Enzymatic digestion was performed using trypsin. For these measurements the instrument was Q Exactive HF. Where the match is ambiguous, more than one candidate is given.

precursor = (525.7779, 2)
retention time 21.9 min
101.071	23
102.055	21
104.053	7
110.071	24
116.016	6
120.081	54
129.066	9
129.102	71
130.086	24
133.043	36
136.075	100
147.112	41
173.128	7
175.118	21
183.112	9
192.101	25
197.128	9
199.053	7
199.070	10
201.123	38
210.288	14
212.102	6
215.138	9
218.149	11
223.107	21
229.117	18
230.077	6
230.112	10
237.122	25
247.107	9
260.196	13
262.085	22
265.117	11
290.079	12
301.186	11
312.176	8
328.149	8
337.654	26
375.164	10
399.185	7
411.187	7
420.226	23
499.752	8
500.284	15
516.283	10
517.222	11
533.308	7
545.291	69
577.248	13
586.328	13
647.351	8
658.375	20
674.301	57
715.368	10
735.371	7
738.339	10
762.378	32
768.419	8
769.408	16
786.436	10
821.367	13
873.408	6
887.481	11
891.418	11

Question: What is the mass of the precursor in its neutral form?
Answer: 1049.541 Da [(m/z − 1.00728) × 2].

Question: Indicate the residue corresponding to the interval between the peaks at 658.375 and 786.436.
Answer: The gap is 128.061, which matches glutamine (Q), residue mass 128.059.

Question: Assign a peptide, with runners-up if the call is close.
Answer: YTQLPTEAK
Estimated confidence: 0.99

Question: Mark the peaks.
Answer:
147.11	y1
218.15	y2
545.29	y5
658.38	y6
786.44	y7
887.48	y8
265.12	b2
129.10	y1-H2O
130.09	y1-NH3
201.12	y2-NH3
768.42	y7-H2O
769.41	y7-NH3
247.11	b2-H2O
375.16	b3-H2O
237.12	a2
328.15	internal PTE
399.19	internal PTEA
101.07	imm(Q)
102.06	imm(E)
136.08	imm(Y)
Probably co-isolated: C(cam)EDNIC(cam)IK [z=2] - y2 260.20, b2 290.08, y3 420.23, y4 533.31, y5 647.35, y6 762.38, y7 891.42